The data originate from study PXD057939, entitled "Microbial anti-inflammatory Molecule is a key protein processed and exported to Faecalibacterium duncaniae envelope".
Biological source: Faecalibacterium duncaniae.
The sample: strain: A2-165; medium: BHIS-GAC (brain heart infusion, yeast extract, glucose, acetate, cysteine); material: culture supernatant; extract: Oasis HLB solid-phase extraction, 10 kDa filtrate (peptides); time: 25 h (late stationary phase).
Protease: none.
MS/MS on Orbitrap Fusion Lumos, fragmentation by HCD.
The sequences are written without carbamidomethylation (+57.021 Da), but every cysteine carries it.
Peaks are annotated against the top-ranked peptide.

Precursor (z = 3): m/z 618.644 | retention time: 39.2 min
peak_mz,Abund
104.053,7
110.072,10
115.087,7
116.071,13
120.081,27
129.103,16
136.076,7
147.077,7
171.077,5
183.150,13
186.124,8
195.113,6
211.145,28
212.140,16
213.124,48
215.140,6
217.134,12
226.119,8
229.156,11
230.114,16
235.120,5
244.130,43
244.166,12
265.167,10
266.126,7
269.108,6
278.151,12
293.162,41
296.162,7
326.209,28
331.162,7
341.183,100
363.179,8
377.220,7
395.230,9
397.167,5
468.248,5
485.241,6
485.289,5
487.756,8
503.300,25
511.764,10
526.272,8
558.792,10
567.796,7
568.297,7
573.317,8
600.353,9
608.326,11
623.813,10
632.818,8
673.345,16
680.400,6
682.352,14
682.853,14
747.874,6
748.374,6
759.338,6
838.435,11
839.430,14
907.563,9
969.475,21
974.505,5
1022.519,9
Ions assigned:
ion	m/z
y1 +P	116.071
y2 +P	213.124
b2 +MH	269.108
b3 +Q	397.167
b6 +PHQ	759.338
b8 +PL	969.475
b8(2+)	485.241
b11(2+) +PPT	632.818
b12(2+) +V	682.352
b13(2+) +M	747.874
y2-H2O	195.113
y6-H2O	673.345
b11-H2O(2+)	623.813
int(PPT-H2O)	278.151
int(PPT)	296.162
int(HQP)	363.179
int(PPTV)	395.230
int(PPTVM)	526.272
int(PHQPL)	573.317
imm(M)	104.053
imm(H)	110.072
imm(F)	120.081
b12(2+) isotope	682.853
b13(2+) isotope	748.374
Assignment: MHQPHQPLPPTVMFPP (firm)
Modified residues: none; Chemical formula: C86H128N22O20S2; Explained intensity: 33%; Cleavages seen: 9 of 15; Source protein: Beta-casein (CSN2, P02666); Protein positions: 159-174; Protein's organism: Bos taurus; Precursor neutral mass: 1852.910 Da